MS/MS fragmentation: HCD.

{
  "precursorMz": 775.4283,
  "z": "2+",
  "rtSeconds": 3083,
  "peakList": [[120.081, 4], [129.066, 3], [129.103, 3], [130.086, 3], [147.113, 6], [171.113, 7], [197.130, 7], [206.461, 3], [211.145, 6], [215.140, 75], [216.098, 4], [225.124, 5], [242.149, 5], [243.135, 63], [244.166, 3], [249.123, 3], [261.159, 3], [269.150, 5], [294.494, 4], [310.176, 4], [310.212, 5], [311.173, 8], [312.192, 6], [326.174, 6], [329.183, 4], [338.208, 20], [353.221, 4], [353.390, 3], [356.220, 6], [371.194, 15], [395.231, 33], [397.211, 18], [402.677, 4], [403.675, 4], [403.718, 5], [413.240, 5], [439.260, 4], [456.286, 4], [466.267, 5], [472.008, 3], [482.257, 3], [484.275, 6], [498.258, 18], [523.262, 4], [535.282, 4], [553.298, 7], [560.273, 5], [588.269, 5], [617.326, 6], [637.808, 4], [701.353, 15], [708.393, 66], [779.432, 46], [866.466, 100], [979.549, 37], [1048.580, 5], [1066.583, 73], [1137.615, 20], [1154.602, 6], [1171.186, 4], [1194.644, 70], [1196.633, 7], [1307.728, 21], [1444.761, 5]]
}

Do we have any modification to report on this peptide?
No reportable modification.

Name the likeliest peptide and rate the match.
EILGASLSAPLTSYK (confidence 0.99)

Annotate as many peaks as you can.
129.066 → internal GA
129.103 → y1-H2O
130.086 → y1-NH3
147.113 → y1
171.113 → internal LG
211.145 → internal PL
215.140 → a2
216.098 → internal GAS
225.124 → b2-H2O
242.149 → internal LGA
243.135 → b2
310.176 → y2
312.192 → internal PLT
329.183 → internal LGAS
338.208 → b3-H2O
356.220 → b3
395.231 → b4-H2O
397.211 → y3
413.240 → b4
456.286 → a5
466.267 → b5-H2O
484.275 → b5
498.258 → y4
553.298 → b6-H2O
708.393 → y6
779.432 → y7
866.466 → y8
979.549 → y9
1048.580 → y10-H2O
1066.583 → y10
1137.615 → y11
1194.644 → y12
1307.728 → y13

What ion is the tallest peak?
Assignment for m/z 866.466: y8, i.e. the last 8 residues (SAPLTSYK), charge 1+.

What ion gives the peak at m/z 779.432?
Peak m/z 779.432 -> y7: the last 7 residues (APLTSYK), charge 1+.

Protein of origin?
Leucine--tRNA ligase, cytoplasmic (LARS1, Q9P2J5), residues 356 to 370.

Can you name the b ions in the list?
b2, b3, b4 and b5.